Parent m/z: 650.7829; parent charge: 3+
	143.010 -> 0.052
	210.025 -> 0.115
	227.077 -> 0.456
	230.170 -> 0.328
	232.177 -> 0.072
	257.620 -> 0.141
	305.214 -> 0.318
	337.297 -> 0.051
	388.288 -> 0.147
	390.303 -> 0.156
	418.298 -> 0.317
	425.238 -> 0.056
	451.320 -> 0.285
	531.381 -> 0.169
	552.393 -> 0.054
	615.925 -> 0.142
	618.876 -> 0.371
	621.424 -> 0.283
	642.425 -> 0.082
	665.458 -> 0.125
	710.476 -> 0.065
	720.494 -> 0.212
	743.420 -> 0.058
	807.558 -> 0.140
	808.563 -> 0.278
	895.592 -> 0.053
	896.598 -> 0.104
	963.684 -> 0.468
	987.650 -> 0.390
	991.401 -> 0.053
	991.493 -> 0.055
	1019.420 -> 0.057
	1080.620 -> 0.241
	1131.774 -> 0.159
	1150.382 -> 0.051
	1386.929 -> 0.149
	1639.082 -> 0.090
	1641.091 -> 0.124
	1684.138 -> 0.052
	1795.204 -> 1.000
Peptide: [+304.2071]-LLK[+304.2071]PAVVGIK[+304.2071] - secure, 99%
Modified residues: a TMTpro tag on the N-terminus, a TMTpro tag on K3 and a TMTpro tag on K10
Theoretical neutral mass: 1949.3223 Da
Error: +2.3 ppm
Share of listed intensity explained: 43%
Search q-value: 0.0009
Protein match: Voltage-dependent calcium channel subunit alpha-2/delta-1 (Cacna2d1, P54290)
Taxon: Rattus norvegicus
Neutral mass: 1949.327 Da
Residues the ladder does not order: P4-A5
Peak identities: 305.21 (cleaved tag); 390.30 (a1); 418.30 (b1); 451.32 (y1); 531.38 (b2); 615.93 (b6^2); 621.42 (y3); 665.46 (b7^2); 710.48 (y8^2); 720.49 (y4); 963.68 (b3); 987.65 (y7); 1131.77 (b5); 1386.93 (b8)

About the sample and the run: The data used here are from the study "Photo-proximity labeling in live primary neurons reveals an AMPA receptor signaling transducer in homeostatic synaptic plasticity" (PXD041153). Sample organism: Rattus norvegicus. The sample: material: primary neurons. The protease used was trypsin. Source instrument: Orbitrap Exploris 480. Fragment m/z values are singly charged equivalents where a charge could be assigned, and as recorded otherwise.